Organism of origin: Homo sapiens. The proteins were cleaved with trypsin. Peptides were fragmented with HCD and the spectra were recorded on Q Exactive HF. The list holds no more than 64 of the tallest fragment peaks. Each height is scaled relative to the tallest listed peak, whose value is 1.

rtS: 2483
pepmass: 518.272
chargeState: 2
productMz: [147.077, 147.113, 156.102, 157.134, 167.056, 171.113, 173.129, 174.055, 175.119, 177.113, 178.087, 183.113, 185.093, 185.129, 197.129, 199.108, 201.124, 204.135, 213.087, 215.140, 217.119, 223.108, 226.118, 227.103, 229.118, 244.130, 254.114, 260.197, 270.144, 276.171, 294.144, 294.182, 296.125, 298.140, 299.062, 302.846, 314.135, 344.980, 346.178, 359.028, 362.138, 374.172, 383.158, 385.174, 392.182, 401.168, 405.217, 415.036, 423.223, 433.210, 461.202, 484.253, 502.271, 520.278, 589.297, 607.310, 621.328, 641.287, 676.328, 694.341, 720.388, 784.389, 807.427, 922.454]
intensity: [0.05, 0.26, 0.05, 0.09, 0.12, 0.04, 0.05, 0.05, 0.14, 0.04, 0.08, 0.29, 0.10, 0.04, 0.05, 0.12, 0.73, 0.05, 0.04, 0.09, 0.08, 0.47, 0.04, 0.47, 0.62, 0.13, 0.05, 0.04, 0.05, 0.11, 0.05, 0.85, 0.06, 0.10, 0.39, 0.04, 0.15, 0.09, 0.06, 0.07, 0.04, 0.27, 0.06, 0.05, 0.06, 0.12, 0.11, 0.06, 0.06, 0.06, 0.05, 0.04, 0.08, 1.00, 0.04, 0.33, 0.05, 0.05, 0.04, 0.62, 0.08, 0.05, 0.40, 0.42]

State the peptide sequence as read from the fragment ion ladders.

The precursor has m/z 518.272 and charge 2+, which gives a neutral mass of 1034.529 Da.

Reading the y ions from the C-terminus, with water plus a proton (19.018) as the start:
y1 147.113: +128.095 = K
y2 294.182: +147.069 = F
y3 423.223: +129.041 = E
y4 520.278: +97.055 = P
y5 607.310: +87.032 = S
y6 694.341: +87.031 = S
y7 807.427: +113.086 = L/I
y8 922.454: +115.027 = D
Last y -> MH+ (whole peptide): 113.08 = L/I

IDISSPEFK matches; calculated mass 1034.528 Da. The masses do not tell L from I, so that choice is not read from the ladders.

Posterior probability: 0.99
Labelled peaks: 147.113 (y1) | 294.182 (y2) | 423.223 (y3) | 520.278 (y4) | 607.310 (y5) | 694.341 (y6) | 807.427 (y7) | 922.454 (y8) | 229.118 (b2) | 276.171 (y2-H2O) | 405.217 (y3-H2O) | 502.271 (y4-H2O) | 589.297 (y5-H2O) | 676.328 (y6-H2O) | 201.124 (a2) | 185.093 (int(SP)) | 199.108 (int(PE-CO)) | 227.103 (int(PE)) | 296.125 (int(SPE-H2O)) | 314.135 (int(SPE)) | 374.172 (int(PEF)) | 401.168 (int(SSPE)) | 461.202 (int(SPEF))